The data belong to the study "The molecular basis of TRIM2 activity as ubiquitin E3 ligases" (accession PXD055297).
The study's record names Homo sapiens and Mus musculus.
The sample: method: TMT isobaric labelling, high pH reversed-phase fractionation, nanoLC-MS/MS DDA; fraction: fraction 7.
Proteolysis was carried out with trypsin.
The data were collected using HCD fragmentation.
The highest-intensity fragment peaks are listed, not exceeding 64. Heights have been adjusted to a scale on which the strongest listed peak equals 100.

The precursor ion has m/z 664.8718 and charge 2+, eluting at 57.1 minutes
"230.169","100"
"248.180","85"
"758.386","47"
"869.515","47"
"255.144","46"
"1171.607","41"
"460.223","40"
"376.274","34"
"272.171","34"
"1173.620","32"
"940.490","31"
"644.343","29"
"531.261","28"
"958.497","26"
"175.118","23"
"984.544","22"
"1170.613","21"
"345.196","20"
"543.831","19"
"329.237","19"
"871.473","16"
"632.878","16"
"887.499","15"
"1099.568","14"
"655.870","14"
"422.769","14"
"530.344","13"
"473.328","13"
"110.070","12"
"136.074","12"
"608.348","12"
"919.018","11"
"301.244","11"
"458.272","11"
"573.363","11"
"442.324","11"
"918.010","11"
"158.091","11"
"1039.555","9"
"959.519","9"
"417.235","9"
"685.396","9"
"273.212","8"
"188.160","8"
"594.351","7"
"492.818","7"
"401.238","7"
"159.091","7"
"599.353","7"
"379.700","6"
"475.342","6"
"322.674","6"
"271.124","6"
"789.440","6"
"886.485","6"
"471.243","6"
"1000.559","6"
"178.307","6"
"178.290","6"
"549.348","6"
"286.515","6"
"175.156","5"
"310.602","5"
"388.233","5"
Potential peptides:
1. [TMT6plex]-DDALNLSVPR (confidence 99%)
Modifications: a TMT 6/10/11-plex tag on the N-terminus
Precursor error: -0.6 ppm
Stretches of unproven order: none
Matched peaks: 158.091 y1-NH3 | 175.118 y1 | 230.169 intact tag | 255.144 y2-NH3 | 272.171 y2 | 345.196 b1 | 458.272 y4 | 460.223 b2 | 531.261 b3 | 644.343 b4 | 655.870 precursor-H2O 2+ | 685.396 y6 | 758.386 b5 | 869.515 y8 | 871.473 b6 | 940.490 b7-H2O | 958.497 b7 | 984.544 y9 | 1039.555 b8-H2O